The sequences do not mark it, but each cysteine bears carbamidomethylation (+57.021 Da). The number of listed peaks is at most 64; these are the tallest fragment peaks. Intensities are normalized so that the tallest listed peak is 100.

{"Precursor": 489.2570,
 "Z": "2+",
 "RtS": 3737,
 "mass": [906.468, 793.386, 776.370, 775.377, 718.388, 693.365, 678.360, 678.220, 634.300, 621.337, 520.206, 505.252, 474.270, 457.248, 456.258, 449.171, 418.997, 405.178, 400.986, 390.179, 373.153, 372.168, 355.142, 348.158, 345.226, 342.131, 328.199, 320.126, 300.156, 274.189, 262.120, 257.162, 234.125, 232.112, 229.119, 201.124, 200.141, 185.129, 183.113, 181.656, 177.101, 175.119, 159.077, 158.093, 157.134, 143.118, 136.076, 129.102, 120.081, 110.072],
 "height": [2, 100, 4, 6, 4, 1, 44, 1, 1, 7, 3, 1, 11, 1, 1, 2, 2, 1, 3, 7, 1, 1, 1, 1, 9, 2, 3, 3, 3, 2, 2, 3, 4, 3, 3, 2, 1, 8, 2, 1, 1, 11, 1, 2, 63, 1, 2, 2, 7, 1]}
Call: AIDGFEAVR
Match probability: 99%
Mods: none | Chemical formula: C43H68N12O14 | Calculated mass: 976.4978 Da | Intensity explained: 84% | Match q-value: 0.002
Assignments:
120.081  imm. F
157.134  a2
158.093  y1-NH3
175.119  y1
185.129  b2
201.124  internal ID-CO
229.119  internal ID
257.162  y2-NH3
274.189  y2
300.156  b3
320.126  internal DGF
328.199  y3-NH3
345.226  y3
348.158  internal FEA
405.178  internal GFEA
449.171  internal DGFE
456.258  y4-H2O
474.270  y4
621.337  y5
678.360  y6
775.377  y7-H2O
793.386  y7
906.468  y8

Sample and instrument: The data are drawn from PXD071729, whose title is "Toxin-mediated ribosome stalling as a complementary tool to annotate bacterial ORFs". Sample from Mycobacterium tuberculosis H37Rv. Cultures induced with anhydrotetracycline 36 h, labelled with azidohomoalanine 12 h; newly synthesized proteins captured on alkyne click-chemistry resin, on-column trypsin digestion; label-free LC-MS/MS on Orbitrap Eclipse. The digesting enzyme was trypsin. Instrument used: Orbitrap Eclipse.